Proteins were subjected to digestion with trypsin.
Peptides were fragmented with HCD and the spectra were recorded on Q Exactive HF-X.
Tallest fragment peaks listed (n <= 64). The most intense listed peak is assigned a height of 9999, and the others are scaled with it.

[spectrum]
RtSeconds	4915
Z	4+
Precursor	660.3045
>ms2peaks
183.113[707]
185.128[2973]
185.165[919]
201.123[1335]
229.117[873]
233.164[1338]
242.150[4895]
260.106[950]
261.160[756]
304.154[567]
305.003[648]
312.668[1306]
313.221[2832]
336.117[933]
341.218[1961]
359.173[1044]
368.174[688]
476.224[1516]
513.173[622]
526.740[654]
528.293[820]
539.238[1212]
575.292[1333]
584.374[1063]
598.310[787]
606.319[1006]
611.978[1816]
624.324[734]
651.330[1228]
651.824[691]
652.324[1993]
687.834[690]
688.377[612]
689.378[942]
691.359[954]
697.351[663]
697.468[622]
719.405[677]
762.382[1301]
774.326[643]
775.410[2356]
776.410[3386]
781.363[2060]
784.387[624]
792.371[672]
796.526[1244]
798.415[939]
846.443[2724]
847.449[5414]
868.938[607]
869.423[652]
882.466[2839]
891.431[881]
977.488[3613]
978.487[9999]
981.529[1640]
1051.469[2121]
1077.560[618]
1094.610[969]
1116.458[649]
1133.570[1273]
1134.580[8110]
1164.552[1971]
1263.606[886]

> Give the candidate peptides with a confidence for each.
MVHNGIEYGDMQVIC[Carbamidomethyl]EAYHLMK
Reliability: almost certain

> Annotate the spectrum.
  528.293 y(4)
  691.359 y(5)
  762.382 y(6)
  891.431 y(7)
  1051.469 y(8)
  1164.552 y(9)
  1263.606 y(10)
  368.174 b(3)
  539.238 b(5)
  652.324 b(6)
  781.363 b(7)
  1116.458 b(10)
  687.834 y(11)-NH3^2
  624.324 a(6)

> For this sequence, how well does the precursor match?
The theoretical m/z is 660.3035, which gives an error of +1.5 ppm.

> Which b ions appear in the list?
b3, b5, b6, b7 and b10.

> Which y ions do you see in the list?
y4, y5, y6, y7, y8, y9 and y10.

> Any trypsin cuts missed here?
No missed sites.